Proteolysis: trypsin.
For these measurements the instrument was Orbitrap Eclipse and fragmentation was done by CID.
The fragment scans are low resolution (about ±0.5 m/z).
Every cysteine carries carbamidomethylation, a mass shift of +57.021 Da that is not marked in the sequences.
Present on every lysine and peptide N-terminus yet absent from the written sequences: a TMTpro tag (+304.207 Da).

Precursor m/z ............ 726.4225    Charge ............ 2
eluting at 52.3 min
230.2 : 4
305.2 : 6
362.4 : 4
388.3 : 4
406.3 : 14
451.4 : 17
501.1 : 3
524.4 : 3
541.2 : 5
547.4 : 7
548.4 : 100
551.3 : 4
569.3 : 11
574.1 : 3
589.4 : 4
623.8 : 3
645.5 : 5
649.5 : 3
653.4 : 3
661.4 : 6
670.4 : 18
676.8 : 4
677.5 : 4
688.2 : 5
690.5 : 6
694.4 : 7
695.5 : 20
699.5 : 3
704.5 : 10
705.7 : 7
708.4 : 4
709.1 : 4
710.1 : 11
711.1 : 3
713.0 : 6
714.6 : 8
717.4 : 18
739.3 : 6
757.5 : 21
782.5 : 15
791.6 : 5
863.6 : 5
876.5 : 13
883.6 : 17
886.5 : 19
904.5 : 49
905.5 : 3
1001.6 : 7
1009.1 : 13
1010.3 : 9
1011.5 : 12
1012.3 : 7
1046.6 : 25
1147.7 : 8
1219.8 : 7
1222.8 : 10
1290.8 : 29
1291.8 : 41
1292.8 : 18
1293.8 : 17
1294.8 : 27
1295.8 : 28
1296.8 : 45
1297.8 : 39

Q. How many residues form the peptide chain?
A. It has 7 residues.

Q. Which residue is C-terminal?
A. K, lysine.

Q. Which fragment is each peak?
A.
b1+: 406.3
y1+: 451.4
y2+: 548.4
b2-H2O+: 551.3
b2+: 569.3
b3-NH3+: 653.4
b3+: 670.4
y3-H2O+: 677.5
y3+: 695.5
precursor-H2O++: 717.4
b4+: 757.5
y4+: 782.5
a5+: 876.5
y5+: 883.6
b5-H2O+: 886.5
b5+: 904.5
b5+ iso1: 905.5
b6+: 1001.6
y6+: 1046.6

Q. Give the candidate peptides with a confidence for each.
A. TYTSFPK
Assignment confidence: 99%
Lower-ranked matches: none

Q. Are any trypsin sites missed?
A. None.

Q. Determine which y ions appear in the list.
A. y1, y2, y3, y4, y5 and y6.

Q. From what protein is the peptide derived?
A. Bridge-like lipid transfer protein family member 3B (BLTP3B, A0JNW5), residues 639 to 645.